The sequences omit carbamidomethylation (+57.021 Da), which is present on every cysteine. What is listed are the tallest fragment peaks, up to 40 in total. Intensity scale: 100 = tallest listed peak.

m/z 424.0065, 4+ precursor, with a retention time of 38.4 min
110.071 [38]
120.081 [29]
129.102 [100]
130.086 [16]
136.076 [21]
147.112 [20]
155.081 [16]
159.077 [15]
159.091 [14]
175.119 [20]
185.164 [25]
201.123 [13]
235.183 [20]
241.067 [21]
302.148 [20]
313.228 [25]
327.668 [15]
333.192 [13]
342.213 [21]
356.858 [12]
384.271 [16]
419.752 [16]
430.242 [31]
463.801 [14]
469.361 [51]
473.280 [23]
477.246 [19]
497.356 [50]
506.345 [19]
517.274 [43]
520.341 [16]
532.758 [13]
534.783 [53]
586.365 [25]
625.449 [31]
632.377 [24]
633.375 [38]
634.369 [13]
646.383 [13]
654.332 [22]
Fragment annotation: {"147.112": "y1 +K", "333.192": "y2 +W", "430.242": "y3 +P", "517.274": "y4 +S", "654.332": "y5 +H", "327.668": "y5++", "534.783": "y9++", "356.858": "y9+++", "384.271": "b3 +RKV", "497.356": "b4 +I", "625.449": "b5 +K", "313.228": "b5++", "463.801": "b8++ +PGF", "520.341": "b9++ +I", "129.102": "y1-H2O", "130.086": "y1-NH3", "477.246": "y8-H2O++", "469.361": "a4", "419.752": "p-NH3++++", "155.081": "internal PG", "302.148": "internal PGF", "110.071": "immonium H", "120.081": "immonium F", "159.091": "immonium W"}
Candidates:
- RKVIKPGFIHSPWK, very high, 99%
PTMs: none; Calculated mass: 1691.9988 Da; Mass error: -1.1 ppm; Backbone bonds with an ion: 9 of 13; From protein: F-box/WD repeat-containing protein 7 (FBXW7, Q969H0); Species: Homo sapiens; Order not shown by the fragments: R1-V3, P6-F8

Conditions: The sample was obtained from Homo sapiens. The digesting enzyme was trypsin. Which fragmentation method? HCD.